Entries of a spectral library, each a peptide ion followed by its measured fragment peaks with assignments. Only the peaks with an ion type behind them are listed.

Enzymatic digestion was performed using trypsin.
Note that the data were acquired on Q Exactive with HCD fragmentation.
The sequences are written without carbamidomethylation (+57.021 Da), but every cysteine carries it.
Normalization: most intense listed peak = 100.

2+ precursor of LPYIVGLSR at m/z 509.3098
72.082 ... 21 [immonium V]
86.097 ... 100 [immonium L/I]
136.076 ... 36 [immonium Y]
158.093 ... 4 [y1-NH3]
175.119 ... 26 [y1]
183.149 ... 31 [a2]
201.124 ... 12 [int LS]
211.144 ... 27 [b2]
233.129 ... 63 [int PY-CO]
245.124 ... 7 [y2-NH3]
249.160 ... 16 [int YI-CO]
261.124 ... 60 [int PY]
277.155 ... 6 [int YI]
374.208 ... 31 [b3]
375.236 ... 5 [y3]
415.230 ... 6 [y4-NH3]
432.257 ... 44 [y4]
452.767 ... 13 [y8++]
514.297 ... 4 [y5-NH3]
531.326 ... 87 [y5]
644.410 ... 82 [y6]
807.473 ... 71 [y7]
904.527 ... 17 [y8]
Confidence in the match: confident

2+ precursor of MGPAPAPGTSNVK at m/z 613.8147
104.053 ... 11 [immonium M]
129.102 ... 15 [y1-H2O]
130.086 ... 5 [y1-NH3]
147.113 ... 11 [y1]
189.070 ... 11 [b2]
226.119 ... 33 [int GPA]
246.181 ... 4 [y2]
286.122 ... 100 [b3]
323.171 ... 4 [int GPAP]
329.164 ... 28 [a4]
357.159 ... 12 [b4]
360.225 ... 6 [y3]
435.737 ... 10 [y9++]
447.256 ... 9 [y4]
773.416 ... 14 [y8]
852.457 ... 12 [y9-H2O]
870.469 ... 70 [y9]
941.508 ... 11 [y10]
Confidence in the match: confident

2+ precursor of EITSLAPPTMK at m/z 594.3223
84.045 ... 6 [immonium E-H2O]
84.081 ... 5 [immonium K-NH3]
86.097 ... 43 [immonium L/I]
102.055 ... 6 [a1]
129.103 ... 9 [y1-H2O]
130.086 ... 4 [y1-NH3]
141.102 ... 4 [int AP-CO]
147.113 ... 8 [y1]
161.092 ... 6 [int TS-CO]
169.097 ... 10 [int AP]
171.076 ... 8 [int TS-H2O]
173.129 ... 6 [int SL-CO]
185.129 ... 3 [int LA]
189.087 ... 5 [int TS]
201.123 ... 3 [int SL]
215.139 ... 60 [a2]
225.123 ... 9 [b2-H2O]
243.134 ... 16 [b2]
278.152 ... 5 [y2]
284.160 ... 9 [int ITS-H2O]
296.160 ... 6 [int PPT]
302.171 ... 4 [int ITS]
326.172 ... 10 [b3-H2O]
367.198 ... 4 [int APPT]
379.200 ... 3 [y3]
413.203 ... 6 [b4-H2O]
427.201 ... 4 [int PPTM]
476.254 ... 16 [y4]
555.294 ... 10 [y5-H2O]
573.307 ... 100 [y5]
626.334 ... 3 [y6-H2O]
644.344 ... 25 [y6]
757.429 ... 6 [y7]
844.460 ... 9 [y8]
945.505 ... 6 [y9]
Confidence in the match: confident

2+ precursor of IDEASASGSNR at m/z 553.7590
84.045 ... 25 [immonium E-H2O]
86.097 ... 100 [immonium L/I]
87.056 ... 12 [immonium N]
102.056 ... 40 [immonium E]
158.093 ... 13 [y1-NH3]
175.119 ... 60 [y1]
201.124 ... 21 [a2]
229.119 ... 36 [b2]
316.114 ... 13 [int DEA]
358.162 ... 10 [b3]
433.217 ... 13 [y4]
520.249 ... 30 [y5]
591.285 ... 18 [y6]
678.318 ... 40 [y7]
749.356 ... 22 [y8]
878.397 ... 18 [y9]
993.423 ... 13 [y10]
Confidence in the match: confident